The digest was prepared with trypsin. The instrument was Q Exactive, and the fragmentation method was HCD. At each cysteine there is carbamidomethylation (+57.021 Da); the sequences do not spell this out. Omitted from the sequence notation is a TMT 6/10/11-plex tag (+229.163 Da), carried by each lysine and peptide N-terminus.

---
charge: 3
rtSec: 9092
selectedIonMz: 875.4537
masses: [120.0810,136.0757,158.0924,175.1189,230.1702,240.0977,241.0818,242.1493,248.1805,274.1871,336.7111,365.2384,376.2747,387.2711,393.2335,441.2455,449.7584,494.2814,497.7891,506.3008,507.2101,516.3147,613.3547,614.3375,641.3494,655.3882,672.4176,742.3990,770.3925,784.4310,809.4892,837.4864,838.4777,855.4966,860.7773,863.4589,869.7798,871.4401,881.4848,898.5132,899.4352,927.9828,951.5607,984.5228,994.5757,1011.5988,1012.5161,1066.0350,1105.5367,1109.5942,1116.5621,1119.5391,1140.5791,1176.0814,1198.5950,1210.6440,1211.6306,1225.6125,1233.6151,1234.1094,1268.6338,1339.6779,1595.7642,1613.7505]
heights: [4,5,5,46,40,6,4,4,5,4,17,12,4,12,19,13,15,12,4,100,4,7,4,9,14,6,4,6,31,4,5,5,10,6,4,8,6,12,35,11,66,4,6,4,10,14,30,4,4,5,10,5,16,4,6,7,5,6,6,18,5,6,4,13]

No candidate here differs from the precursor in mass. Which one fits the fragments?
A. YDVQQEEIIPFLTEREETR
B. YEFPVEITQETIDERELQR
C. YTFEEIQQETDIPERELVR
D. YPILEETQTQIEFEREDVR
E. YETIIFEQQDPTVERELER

The answer is C, YTFEEIQQETDIPERELVR. Counting the matched b and y ions gives 5 for A, 4 for B, 27 for C, 6 for D and 4 for E.

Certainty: 0.99
Marked peaks:
y8++	506.30
b5+	899.44
y1+	175.12
cleaved tag	230.17
y7-NH3+	881.48
b4+	770.39
b6+	1012.52
b1+	393.23
y5++	336.71
b7+	1140.58
y7++	449.76
y8+	1011.60
b3+	641.35
y7-NH3++	441.25
b11+	1613.75
b2+	494.28
y3+	387.27
a1+	365.24
a5+	871.44
y7+	898.51
y18++	1116.56
y8-NH3+	994.58
y10++	614.34
y14++	863.46
y4+	516.31
y10-NH3+	1210.64
precursor-NH3+++	869.78
y11-NH3+	1339.68
a4+	742.40
y5-NH3+	655.39
b18++	1225.61
y9-NH3+	1109.59
b16++	1119.54
b8+	1268.63
immonium Y	136.08
y1-NH3+	158.09
y6-NH3+	784.43
immonium F	120.08
y15++	927.98
y2+	274.19
y5+	672.42
a6+	984.52
y17++	1066.04
internal IQ	242.15
internal TFEE	507.21
b17++	1176.08
a3+	613.35
y8-NH3++	497.79